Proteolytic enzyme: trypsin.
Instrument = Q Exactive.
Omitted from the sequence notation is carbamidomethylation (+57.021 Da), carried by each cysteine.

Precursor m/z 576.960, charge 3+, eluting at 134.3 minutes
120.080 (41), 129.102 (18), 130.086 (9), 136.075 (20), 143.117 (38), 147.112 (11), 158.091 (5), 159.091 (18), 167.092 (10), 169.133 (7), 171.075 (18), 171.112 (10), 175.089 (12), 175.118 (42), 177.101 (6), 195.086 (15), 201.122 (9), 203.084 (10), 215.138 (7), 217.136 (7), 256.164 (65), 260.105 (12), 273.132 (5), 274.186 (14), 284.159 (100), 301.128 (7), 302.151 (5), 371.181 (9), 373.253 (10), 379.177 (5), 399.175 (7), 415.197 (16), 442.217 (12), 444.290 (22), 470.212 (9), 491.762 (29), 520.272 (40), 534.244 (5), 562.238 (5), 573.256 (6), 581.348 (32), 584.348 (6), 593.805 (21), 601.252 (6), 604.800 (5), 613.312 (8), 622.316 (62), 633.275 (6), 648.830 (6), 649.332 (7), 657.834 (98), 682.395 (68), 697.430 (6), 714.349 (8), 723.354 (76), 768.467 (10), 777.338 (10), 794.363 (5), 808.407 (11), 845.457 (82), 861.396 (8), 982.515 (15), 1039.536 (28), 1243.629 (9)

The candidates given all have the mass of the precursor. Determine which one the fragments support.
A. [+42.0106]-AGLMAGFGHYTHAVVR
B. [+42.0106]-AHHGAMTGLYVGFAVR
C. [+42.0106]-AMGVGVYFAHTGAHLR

A.

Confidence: near certain
Interpreted peaks: 284.159 b3, 657.834 y12^2, 845.457 y7, 723.354 y13^2, 682.395 y6, 256.164 a3, 622.316 y11^2, 175.118 y1, 120.080 imm. F, 520.272 y9^2, 143.117 int(GL-CO), 581.348 y5, 491.762 y8^2, 1039.536 y9, 444.290 y4, 593.805 y10^2, 136.075 imm. Y, 171.075 b2, 415.197 b4, 195.086 int(GH), 982.515 y8, 274.186 y2, 260.105 int(MAG), 175.089 int(MA-CO), 808.407 y15^2, 203.084 int(MA), 171.112 int(GL), 373.253 y3, 167.092 int(GH-CO), 1243.629 y11, 613.312 y11-H2O^2, 714.349 y13-H2O^2, 649.332 y12-H2O^2 13C, 399.175 int(GFGH), 301.128 int(HY), 648.830 y12-H2O^2, 158.091 y1-NH3, 273.132 int(HY-CO), 302.151 int(GLM)